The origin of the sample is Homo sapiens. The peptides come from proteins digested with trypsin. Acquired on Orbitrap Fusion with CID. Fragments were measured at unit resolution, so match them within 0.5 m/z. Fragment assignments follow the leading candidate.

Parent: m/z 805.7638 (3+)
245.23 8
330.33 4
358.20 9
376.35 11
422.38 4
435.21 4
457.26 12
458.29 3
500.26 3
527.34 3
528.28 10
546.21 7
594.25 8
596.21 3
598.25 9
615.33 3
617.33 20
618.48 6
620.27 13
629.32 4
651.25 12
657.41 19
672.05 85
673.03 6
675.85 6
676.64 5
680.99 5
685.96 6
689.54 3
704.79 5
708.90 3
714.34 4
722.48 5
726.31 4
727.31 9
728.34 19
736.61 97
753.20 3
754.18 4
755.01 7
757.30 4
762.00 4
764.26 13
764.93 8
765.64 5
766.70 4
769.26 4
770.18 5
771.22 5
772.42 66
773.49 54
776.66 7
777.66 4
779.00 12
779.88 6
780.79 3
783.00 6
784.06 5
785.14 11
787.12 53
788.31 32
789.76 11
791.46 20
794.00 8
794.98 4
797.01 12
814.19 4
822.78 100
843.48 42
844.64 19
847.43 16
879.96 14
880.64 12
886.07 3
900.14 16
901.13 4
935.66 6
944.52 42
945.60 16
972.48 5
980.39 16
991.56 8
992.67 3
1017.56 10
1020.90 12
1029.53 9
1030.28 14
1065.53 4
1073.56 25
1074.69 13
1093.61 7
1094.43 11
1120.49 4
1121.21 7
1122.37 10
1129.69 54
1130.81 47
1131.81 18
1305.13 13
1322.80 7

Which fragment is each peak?
330.33 is a2, 358.20 is b2, 376.35 is y1, 457.26 is b3, 458.29 is b3 13C, 528.28 is b4 or b9-18^2+, 615.33 is y8^2+, 617.33 is y3, 618.48 is y3 13C, 657.41 is b5, 672.05 is y9^2+ or b11^2+, 722.48 is b12^2+, 736.61 is y10^2+, 772.42 is b6, 785.14 is y11-18^2+, 787.12 is b13^2+, 794.00 is y11^2+, 822.78 is y12^2+, 843.48 is y5, 844.64 is y5 13C, 879.96 is y13^2+, 900.14 is b15^2+, 944.52 is b8 or y14^2+, 972.48 is y6, 980.39 is y15^2+, 1029.53 is y16^2+, 1073.56 is b9 or y7

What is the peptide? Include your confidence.
(tmt)-GAVAEDGDELRTEPEAK(ac)K(tmt) (prob. 99%)

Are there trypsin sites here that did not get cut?
Number missed: 1, directly after R11.